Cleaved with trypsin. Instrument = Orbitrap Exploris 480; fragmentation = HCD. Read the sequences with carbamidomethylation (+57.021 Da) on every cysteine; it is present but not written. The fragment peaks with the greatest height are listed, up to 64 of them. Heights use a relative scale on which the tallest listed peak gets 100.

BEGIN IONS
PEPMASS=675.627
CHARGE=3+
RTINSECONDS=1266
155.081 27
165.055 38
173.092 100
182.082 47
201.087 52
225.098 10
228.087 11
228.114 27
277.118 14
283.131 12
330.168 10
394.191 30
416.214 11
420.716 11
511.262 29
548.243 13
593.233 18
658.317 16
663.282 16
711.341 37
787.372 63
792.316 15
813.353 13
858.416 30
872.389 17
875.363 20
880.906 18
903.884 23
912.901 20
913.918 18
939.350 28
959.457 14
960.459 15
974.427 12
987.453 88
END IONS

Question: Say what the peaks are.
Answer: 182.082 [y1]; 283.131 [y2]; 548.243 [y5]; 663.282 [y6]; 792.316 [y7]; 939.350 [y8]; 912.901 [y15²⁺]; 201.087 [b2]; 711.341 [b6]; 858.416 [b7]; 987.453 [b8]; 974.427 [y9-CH4SO]; 903.884 [y15-H2O²⁺]; 173.092 [a2]; 959.457 [a8]; 277.118 [int. EF]; 511.262 [int. EPRQ]; 787.372 [int. PRQEFE]; 960.459 [a8 13C]

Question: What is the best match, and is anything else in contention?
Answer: AEPRQEFEVM[Oxidation]EDHAGTY (prob. 99%)

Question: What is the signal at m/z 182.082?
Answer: That's y1 at m/z 182.082, in other words the last residue (Y), charge 1+.